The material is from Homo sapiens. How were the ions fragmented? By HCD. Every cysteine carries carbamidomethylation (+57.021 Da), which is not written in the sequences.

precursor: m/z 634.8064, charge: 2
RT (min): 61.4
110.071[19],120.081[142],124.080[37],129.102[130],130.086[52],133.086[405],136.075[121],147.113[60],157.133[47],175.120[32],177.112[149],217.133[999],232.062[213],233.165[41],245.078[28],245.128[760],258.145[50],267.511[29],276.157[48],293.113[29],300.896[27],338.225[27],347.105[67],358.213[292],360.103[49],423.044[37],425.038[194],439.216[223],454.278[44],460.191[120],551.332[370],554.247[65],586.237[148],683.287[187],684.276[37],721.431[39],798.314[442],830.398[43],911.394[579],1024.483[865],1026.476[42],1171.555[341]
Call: PFLLDEDYEK, 99%
Mods: none | Elemental formula: C59H85N11O20 | Theoretical neutral mass: 1267.5972 Da | Matched intensity: 72% | Protein: Signal-transducing adaptor protein 2 (STAP2, Q9UGK3) | Protein positions: 243-252 | Organism: Homo sapiens | Precursor neutral mass: 1267.598 Da | Order not fixed by the main ion series: none
Fragment annotation: y1 (147.113) | y2 (276.157) | y3 (439.216) | y4 (554.247) | y5 (683.287) | y6 (798.314) | y7 (911.394) | y8 (1024.483) | y9 (1171.555) | b2 (245.128) | b3 (358.213) | b7 (830.398) | y1-H2O (129.102) | y1-NH3 (130.086) | y2-H2O (258.145) | a2 (217.133) | internal-DE (245.078) | internal-YE (293.113) | internal-DED (360.103) | Imm-F (120.081) | Imm-Y (136.075)